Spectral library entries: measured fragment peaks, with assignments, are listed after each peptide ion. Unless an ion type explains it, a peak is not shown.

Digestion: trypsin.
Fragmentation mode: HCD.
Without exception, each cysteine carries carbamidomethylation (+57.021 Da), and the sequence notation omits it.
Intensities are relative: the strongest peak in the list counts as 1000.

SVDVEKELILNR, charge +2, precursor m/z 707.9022
159.113: 397 a2
175.120: 245 y1
187.108: 1000 b2
240.135: 88 internal EK-H2O
258.148: 121 internal EK
302.135: 443 b3
401.203: 76 b4
402.249: 117 y3
515.333: 161 y4
614.853: 179 y10 2+
628.414: 173 y5
699.390: 82 precursor-NH3 2+
757.465: 317 y6
885.557: 359 y7
1014.603: 319 y8
1113.663: 85 y9
1228.693: 207 y10
ID confidence: 99%

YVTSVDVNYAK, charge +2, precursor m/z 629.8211
136.076: 1000 immonium Y
147.113: 146 y1
186.124: 49 internal VN-CO
200.140: 59 y2-H2O
214.119: 78 internal VN
218.152: 48 y2
235.144: 807 a2
263.140: 243 b2
381.215: 84 y3
495.255: 102 y4
594.322: 104 y5
709.357: 122 y6
808.422: 122 y7
895.453: 139 y8
996.504: 401 y9
1094.512: 64 b10-H2O
ID confidence: 99%

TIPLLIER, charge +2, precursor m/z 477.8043
102.055: 29 immonium E
175.119: 128 y1
183.149: 369 internal IP-CO
187.144: 1000 a2
199.180: 22 internal LL-CO
211.145: 239 internal IP
215.139: 176 b2
227.178: 18 internal LL
324.229: 71 internal IPL
370.737: 403 y6 2+
417.248: 116 y3
437.314: 28 internal IPLL
530.331: 566 y4
643.415: 310 y5
723.440: 23 y6-NH3
740.468: 838 y6
ID confidence: 99%

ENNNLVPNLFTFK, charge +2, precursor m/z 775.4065
200.140: 136 internal NL-CO
212.104: 124 internal PN
228.134: 104 internal NL
229.093: 202 internal NN
244.093: 111 b2
261.158: 89 internal LF
294.183: 72 y2
325.189: 104 internal PNL
395.230: 98 y3
454.167: 152 b4-H2O
455.154: 95 b4-NH3
472.179: 82 b4
472.255: 101 internal PNLF
542.297: 133 y4
567.252: 196 b5-H2O
866.477: 1000 y7
965.543: 255 y8
966.551: 275 y8 isotope
ID confidence: 99%